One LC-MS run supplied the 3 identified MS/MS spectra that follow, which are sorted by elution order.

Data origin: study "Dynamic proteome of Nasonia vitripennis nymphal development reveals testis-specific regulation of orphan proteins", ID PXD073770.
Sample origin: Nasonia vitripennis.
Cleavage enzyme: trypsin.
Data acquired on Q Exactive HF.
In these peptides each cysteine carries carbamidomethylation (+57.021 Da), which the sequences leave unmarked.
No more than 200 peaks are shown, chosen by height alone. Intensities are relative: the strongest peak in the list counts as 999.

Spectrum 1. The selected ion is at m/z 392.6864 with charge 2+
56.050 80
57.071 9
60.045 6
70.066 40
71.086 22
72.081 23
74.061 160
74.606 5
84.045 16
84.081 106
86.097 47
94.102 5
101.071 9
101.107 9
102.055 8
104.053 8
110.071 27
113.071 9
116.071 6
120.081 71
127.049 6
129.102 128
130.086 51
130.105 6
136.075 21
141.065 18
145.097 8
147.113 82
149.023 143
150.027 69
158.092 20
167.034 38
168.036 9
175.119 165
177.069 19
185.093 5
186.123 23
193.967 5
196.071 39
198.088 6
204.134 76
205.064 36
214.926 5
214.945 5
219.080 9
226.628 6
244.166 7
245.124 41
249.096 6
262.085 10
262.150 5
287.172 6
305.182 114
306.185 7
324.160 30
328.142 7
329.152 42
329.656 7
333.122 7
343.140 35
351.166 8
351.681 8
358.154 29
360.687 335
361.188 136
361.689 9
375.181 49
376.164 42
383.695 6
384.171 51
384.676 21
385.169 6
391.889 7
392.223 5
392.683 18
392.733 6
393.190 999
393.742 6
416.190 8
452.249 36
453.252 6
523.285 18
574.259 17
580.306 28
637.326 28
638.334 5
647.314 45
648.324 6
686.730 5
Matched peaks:
74.061 → T immonium
84.081 → K-NH3 immonium
101.107 → K immonium
104.053 → M immonium
120.081 → F immonium
129.102 → y1-H2O
130.086 → y1-NH3
130.105 → y1-H2O M+1
141.065 → b2-CH4SO
147.113 → y1
177.069 → a2
186.123 → y2-H2O
198.088 → b3-CH4SO
204.134 → y2
205.064 → b2
226.628 → y4++
262.085 → b3
262.150 → y5++
287.172 → y3-H2O
305.182 → y3
306.185 → y3 M+1
333.122 → b4
360.687 → parent-CH4SO++
361.188 → parent-CH4SO++ M+1
361.689 → parent-CH4SO++ M+2
384.171 → parent-NH3++
384.676 → parent-NH3++ M+1
392.683 → parent++
416.190 → b5-CH4SO
452.249 → y4
453.252 → y4 M+1
523.285 → y5
574.259 → b7-CH4SO
580.306 → y6
637.326 → y7
638.334 → y7 M+1
Proposed sequence: M[Oxidation]GGAFTGK
Confidence: almost certain, 99%
Mods: oxidation on M1; Monoisotopic mass: 783.3585 Da; Cleavages seen: 7 of 7; From protein: Uncharacterized protein (100115937, A0A7M7GG25); Location: 21-28; Species: Nasonia vitripennis

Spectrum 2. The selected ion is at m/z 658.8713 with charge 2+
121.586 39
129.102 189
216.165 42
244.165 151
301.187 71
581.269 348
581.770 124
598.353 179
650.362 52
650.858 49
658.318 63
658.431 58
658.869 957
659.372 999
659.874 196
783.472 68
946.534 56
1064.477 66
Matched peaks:
129.102 → y1-H2O
244.165 → y2
301.187 → y3
598.353 → y6
658.869 → parent++
659.372 → parent++ M+1
659.874 → parent++ M+2
783.472 → y8
946.534 → y9
Proposed sequence: KAGNYGKPSIGPK
Confidence: highly likely, 90%
Mods: none; Monoisotopic mass: 1315.7248 Da; Cleavages seen: 5 of 12; From protein: Transgelin (100123559, A0A7M7G979); Location: 132-144; Species: Nasonia vitripennis

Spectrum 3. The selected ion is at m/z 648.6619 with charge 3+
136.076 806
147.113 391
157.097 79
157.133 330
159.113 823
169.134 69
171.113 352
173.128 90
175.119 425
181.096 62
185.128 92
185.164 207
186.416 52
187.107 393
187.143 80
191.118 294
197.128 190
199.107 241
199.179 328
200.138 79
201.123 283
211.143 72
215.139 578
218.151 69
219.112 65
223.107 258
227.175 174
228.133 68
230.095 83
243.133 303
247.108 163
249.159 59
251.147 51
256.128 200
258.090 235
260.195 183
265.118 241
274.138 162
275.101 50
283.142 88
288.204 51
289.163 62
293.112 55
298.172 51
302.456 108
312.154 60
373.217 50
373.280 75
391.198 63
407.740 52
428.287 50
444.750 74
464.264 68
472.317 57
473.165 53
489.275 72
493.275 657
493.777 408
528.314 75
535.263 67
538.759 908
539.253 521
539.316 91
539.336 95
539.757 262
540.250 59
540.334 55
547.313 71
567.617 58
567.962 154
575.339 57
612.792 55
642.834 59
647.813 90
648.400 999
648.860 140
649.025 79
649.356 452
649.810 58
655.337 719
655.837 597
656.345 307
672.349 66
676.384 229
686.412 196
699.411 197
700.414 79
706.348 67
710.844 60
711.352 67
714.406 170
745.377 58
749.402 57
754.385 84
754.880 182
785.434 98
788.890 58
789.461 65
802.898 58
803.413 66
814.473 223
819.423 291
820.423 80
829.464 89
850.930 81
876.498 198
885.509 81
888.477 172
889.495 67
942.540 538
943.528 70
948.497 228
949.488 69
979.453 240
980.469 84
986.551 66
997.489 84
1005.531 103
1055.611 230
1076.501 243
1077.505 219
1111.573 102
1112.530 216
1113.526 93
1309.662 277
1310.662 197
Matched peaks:
136.076 → Y immonium
159.113 → a2
175.119 → y1
187.107 → b2
256.128 → b3-H2O
274.138 → b3
464.264 → y4
655.337 → y11++
655.837 → y11++ M+1
656.345 → y11++ M+2
714.406 → y6
745.377 → y13-H2O++
754.385 → y13++
785.434 → y7
802.898 → b15-H2O++
948.497 → y8
1111.573 → y9
1309.662 → y11
1310.662 → y11 M+1
Proposed sequence: SVSYPTPTYYAHLAAFR
Confidence: almost certain, 99%
Mods: none; Monoisotopic mass: 1942.9577 Da; Cleavages seen: 10 of 16
Likely interfering peptide: AFPCFDEPALK [z=2] - y1 147.113, b2 219.112, y2 260.195, y4 428.287, y6 672.349, y7 819.423, y8 979.453, y9 1076.501